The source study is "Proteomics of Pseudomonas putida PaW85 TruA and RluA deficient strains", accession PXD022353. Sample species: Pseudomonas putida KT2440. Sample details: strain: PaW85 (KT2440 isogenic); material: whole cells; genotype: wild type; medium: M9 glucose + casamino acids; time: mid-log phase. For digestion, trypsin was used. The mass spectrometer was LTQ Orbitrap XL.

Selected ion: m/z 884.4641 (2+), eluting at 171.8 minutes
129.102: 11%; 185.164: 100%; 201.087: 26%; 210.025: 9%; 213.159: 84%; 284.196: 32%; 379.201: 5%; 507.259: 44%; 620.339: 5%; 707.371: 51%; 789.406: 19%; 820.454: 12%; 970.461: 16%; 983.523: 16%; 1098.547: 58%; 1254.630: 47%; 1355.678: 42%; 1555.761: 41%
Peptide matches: {"VIAETGVDYISIGAMTK": "99%"}
Mods: none | Chemical formula: C78H130N18O26S | Error: +0.7 ppm | Bonds covered: 11 of 16 | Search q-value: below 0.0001 | From protein: Probable nicotinate-nucleotide pyrophosphorylase [carboxylating] (nadC, Q88PR1) | Taxon: Pseudomonas putida | Precursor neutral mass: 1766.914 Da | Order not shown by the fragments: V1-I2, G6-V7, G13-A14, M15-K17
Identified fragments:
129.102: 11% y1-H2O; 185.164: 100% a2; 201.087: 26% AE internal; 210.025: 9% ?; 213.159: 84% b2; 284.196: 32% b3; 379.201: 5% y3; 507.259: 44% y5; 620.339: 5% y6; 707.371: 51% y7; 789.406: 19% ?; 820.454: 12% y8; 970.461: 16% ?; 983.523: 16% y9; 1098.547: 58% y10; 1254.630: 47% y12; 1355.678: 42% y13; 1555.761: 41% y15